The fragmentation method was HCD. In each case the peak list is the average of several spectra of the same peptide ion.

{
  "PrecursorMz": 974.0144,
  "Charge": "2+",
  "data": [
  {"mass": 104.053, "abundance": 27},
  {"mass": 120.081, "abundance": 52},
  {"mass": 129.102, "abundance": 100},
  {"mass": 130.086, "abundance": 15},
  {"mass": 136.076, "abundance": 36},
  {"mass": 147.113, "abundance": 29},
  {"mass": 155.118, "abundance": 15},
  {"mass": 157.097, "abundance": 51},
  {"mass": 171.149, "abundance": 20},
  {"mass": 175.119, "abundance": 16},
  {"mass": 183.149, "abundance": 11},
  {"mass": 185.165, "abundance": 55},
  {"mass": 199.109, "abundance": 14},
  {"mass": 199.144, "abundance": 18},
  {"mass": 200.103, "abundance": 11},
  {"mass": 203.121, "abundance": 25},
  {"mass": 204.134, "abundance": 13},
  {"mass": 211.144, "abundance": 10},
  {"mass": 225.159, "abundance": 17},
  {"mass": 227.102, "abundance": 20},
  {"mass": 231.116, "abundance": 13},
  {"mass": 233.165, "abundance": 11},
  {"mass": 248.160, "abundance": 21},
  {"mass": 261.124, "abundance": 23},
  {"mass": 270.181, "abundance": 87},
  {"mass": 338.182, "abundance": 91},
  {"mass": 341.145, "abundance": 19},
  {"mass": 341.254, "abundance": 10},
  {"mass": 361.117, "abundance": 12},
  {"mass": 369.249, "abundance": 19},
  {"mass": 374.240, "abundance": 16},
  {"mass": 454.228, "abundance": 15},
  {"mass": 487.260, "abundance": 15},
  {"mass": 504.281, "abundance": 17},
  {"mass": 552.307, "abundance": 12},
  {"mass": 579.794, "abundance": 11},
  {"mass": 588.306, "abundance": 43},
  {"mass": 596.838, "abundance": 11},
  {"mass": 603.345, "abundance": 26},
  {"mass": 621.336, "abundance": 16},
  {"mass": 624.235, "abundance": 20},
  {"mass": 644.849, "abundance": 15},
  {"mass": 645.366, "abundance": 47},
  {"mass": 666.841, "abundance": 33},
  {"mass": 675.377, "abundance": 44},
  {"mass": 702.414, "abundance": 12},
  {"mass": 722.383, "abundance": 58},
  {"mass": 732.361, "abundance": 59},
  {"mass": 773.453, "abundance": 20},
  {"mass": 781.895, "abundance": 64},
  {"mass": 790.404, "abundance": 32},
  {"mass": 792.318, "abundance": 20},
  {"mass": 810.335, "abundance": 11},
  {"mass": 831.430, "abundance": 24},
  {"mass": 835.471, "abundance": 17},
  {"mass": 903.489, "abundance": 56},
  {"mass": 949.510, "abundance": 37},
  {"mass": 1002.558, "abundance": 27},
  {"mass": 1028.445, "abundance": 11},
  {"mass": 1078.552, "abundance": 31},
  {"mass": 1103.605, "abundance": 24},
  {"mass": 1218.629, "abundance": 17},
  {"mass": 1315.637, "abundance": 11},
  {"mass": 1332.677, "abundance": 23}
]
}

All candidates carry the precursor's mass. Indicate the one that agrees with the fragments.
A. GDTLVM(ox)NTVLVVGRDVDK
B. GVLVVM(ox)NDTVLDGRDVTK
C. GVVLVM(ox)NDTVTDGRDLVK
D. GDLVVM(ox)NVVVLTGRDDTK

The answer is GVLVVM(ox)NDTVLDGRDVTK, option B.

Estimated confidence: secure
Peak identities: 147.113 is y1 +K; 248.160 is y2 +T; 675.377 is y6; 790.404 is y7 +D; 903.489 is y8 +L; 1002.558 is y9 +V; 1103.605 is y10 +T; 552.307 is y10++; 1218.629 is y11 +D; 1332.677 is y12 +N; 666.841 is y12++; 157.097 is b2 +GV; 270.181 is b3 +L; 369.249 is b4 +V; 130.086 is y1-NH3; 1315.637 is y12-NH3; 129.102 is a2; 341.254 is a4; 104.053 is M immonium